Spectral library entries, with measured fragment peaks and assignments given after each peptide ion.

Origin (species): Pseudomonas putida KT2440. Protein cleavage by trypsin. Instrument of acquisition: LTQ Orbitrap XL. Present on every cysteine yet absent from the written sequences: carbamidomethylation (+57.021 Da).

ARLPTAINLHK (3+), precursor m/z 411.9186
	86.097 : 100 [Imm-L/I]
	110.071 : 16 [Imm-H]
	120.081 : 28
	129.102 : 19 [y1-H2O]
	130.086 : 2 [y1-NH3]
	136.075 : 14
	147.112 : 7 [y1]
	157.133 : 34 [internal AI-CO]
	170.060 : 12
	173.128 : 11
	185.128 : 11 [internal AI]
	187.144 : 5
	201.123 : 7
	215.138 : 2
	228.145 : 5 [b2]
	247.166 : 9
	284.171 : 12 [y2]
	341.229 : 21 [b3]
	490.224 : 11
	494.271 : 2 [y4-NH3]
	511.293 : 15 [y4]
	521.314 : 5 [b5-H2O]
	539.329 : 8 [b5]
	578.258 : 2
	610.365 : 24 [b6]
	624.376 : 8 [y5]
	637.293 : 41
	652.326 : 5
	687.338 : 5
Confidence in the match: very high, 99%